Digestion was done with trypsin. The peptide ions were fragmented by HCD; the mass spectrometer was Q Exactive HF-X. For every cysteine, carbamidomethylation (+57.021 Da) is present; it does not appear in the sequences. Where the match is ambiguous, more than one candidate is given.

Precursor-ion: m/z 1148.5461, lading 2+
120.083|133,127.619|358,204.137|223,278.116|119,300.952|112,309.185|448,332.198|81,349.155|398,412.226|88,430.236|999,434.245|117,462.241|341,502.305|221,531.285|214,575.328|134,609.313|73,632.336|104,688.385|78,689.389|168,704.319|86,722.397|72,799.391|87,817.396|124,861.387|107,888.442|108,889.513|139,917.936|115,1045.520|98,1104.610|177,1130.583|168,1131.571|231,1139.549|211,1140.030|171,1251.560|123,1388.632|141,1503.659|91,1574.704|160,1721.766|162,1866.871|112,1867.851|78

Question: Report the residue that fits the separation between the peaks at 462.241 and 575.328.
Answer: Measured gap 113.087 versus residue mass 113.084: a match to leucine or isoleucine (L/I).

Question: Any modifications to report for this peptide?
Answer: No, there is none to report.

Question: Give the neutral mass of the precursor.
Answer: By the relation M = (m/z − 1.00728) × 2, M is 2295.078 Da.

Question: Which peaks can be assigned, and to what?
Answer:
120.083,immonium F
204.137,y_2
278.116,b_3
349.155,b_4
412.226,y_4-18
430.236,y_4
434.245,a_5
462.241,b_5
531.285,y_5
575.328,b_6
632.336,y_6
722.397,b_7
861.387,y_16(2+)
917.936,y_17(2+)
1045.520,b_10
1139.549,parent-18(2+)
1140.030,parent-17(2+)
1251.560,y_12
1388.632,y_13
1503.659,y_14
1574.704,y_15
1721.766,y_16
1866.871,b_18

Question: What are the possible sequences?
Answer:
1. GGYAIIFADHGNSETMTTPEGK 99%